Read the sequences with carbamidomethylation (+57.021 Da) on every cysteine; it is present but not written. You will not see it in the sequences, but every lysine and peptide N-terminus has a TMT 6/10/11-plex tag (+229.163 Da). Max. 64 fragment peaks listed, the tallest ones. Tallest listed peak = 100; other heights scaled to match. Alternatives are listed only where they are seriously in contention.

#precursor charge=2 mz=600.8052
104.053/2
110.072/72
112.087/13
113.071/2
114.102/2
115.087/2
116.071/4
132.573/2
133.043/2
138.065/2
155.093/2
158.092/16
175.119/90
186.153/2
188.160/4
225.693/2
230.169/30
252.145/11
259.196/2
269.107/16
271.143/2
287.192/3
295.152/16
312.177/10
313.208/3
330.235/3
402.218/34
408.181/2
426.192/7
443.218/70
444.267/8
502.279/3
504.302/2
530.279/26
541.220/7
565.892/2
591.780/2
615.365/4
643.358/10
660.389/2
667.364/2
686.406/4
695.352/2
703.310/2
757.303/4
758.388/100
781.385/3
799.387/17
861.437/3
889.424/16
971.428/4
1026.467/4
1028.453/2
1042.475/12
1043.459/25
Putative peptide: GDQIDMHR (0.99)
PTMs: only the fixed ones
Share of listed intensity explained: 82%
Organism: Homo sapiens
Neutral mass: 1199.596 Da
Peak annotations: 104.05 = imm(M), 110.07 = imm(H), 112.09 = imm(R-NH3), 158.09 = y(1)-NH3, 175.12 = y(1), 230.17 = whole tag, 259.20 = a(1), 269.11 = internal-MH, 287.19 = b(1), 295.15 = y(2)-NH3, 312.18 = y(2), 402.22 = b(2), 426.19 = y(3)-NH3, 443.22 = y(3), 502.28 = a(3), 530.28 = b(3), 541.22 = y(4)-NH3, 615.37 = a(4), 643.36 = b(4), 758.39 = b(5), 781.39 = y(6)-H2O, 799.39 = y(6), 861.44 = a(6), 889.42 = b(6)

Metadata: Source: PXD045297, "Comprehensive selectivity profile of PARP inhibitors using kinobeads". This sample is of Homo sapiens origin. The sample: material: lysate mix of HEK293, K-562, HepG2 cells and placenta; method: kinobeads pull-down, TMT labelled. The digestion used trypsin.